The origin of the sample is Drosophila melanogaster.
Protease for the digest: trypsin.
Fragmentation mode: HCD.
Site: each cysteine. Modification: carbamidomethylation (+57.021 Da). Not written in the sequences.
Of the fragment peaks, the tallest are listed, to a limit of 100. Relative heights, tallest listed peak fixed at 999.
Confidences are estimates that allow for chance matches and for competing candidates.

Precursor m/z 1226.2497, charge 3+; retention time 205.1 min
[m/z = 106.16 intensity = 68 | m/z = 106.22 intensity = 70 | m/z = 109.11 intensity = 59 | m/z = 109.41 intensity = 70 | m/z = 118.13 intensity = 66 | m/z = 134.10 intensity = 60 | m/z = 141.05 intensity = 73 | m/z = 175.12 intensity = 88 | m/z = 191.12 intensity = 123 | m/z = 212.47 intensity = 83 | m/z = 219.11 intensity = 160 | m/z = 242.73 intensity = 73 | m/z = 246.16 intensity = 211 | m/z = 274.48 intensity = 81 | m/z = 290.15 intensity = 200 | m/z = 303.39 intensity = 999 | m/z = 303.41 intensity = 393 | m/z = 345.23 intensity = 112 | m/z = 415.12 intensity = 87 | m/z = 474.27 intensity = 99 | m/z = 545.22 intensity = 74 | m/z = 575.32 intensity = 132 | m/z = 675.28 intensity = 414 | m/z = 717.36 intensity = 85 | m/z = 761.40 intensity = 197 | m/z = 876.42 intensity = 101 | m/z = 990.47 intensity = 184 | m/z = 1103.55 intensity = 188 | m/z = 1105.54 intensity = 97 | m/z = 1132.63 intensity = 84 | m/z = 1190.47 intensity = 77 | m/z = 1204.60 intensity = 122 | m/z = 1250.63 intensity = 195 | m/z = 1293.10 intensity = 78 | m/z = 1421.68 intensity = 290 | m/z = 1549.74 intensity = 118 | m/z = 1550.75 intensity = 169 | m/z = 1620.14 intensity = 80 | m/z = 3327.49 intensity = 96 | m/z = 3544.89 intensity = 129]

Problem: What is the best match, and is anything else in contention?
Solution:
  AFAAGADIKEMVGNTYSQCIQGNFLNDWTEVAR (99%)

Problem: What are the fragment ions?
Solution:
m/z 175.12: y1+
m/z 246.16: y2+
m/z 345.23: y3+
m/z 474.27: y4+
m/z 575.32: y5+
m/z 761.40: y6+
m/z 876.42: y7+
m/z 990.47: y8+
m/z 1103.55: y9+
m/z 1250.63: y10+
m/z 1421.68: y12+
m/z 1549.74: y13+
m/z 219.11: b2+
m/z 290.15: b3+
m/z 717.36: b8+
m/z 1105.54: b11+
m/z 1204.60: b12+
m/z 191.12: a2+
m/z 1550.75: y13+ iso1

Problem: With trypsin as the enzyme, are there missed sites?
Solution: Missed cleavage count: 1; located after K9.

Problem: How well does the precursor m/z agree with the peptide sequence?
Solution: Theoretical m/z 1226.2435; mass error +5.1 ppm.

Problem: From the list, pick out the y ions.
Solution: y1, y2, y3, y4, y5, y6, y7, y8, y9, y10, y12 and y13.

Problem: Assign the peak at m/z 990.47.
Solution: The ion y8+ accounts for m/z 990.47: the last 8 residues (NDWTEVAR), charge 1+.